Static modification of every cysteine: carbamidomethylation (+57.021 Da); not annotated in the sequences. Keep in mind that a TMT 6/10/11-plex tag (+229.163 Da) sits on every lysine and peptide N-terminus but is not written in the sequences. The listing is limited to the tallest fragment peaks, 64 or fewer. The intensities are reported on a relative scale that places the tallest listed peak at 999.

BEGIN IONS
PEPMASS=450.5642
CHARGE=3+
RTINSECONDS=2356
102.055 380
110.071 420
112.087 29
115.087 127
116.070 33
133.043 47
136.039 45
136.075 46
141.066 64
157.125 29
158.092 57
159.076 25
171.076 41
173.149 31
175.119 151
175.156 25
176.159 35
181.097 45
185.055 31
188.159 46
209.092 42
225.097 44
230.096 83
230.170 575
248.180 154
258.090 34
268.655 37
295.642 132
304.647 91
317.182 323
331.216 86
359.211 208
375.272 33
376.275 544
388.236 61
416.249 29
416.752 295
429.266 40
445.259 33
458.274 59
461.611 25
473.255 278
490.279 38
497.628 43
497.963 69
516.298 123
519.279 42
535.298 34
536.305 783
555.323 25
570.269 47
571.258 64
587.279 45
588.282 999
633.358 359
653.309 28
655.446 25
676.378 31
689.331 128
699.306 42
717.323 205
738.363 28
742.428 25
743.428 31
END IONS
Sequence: ENDEPCK
Assignment confidence: almost certain
Chemical formula: C50[13C]8H94N12[15N]2O20S; Error: +0.7 ppm; Explained intensity: 65%; Neutral mass: 1348.671 Da; Residues whose order the peaks leave open: none
Ions assigned: 102.055 = imm. E; 133.043 = imm. C(cam); 230.096 = int PC-CO; 230.170 = whole tag; 258.090 = int PC; 268.655 = y2++; 317.182 = y3++; 331.216 = a1; 359.211 = b1; 376.275 = y1; 445.259 = a2; 473.255 = b2; 519.279 = y2-NH3; 536.305 = y2; 570.269 = b3-H2O; 571.258 = b3-NH3; 588.282 = b3; 633.358 = y3; 689.331 = a4; 699.306 = b4-H2O; 717.323 = b4

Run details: Taxonomy: Bos taurus. The study asks how the plasma proteome of dairy cows changes during the transition from late pregnancy to early lactation, and whether it differs between over-conditioned (high body condition score) and normal cows. Plasma from 5 cows per group at days -49, +7 and +21 relative to calving was measured by TMT 10plex quantitative proteomics, with a pooled internal standard in each plex. Experimental condition: strain: Holstein; material: blood plasma. Proteolysis: trypsin. Data acquired on Q Exactive Plus.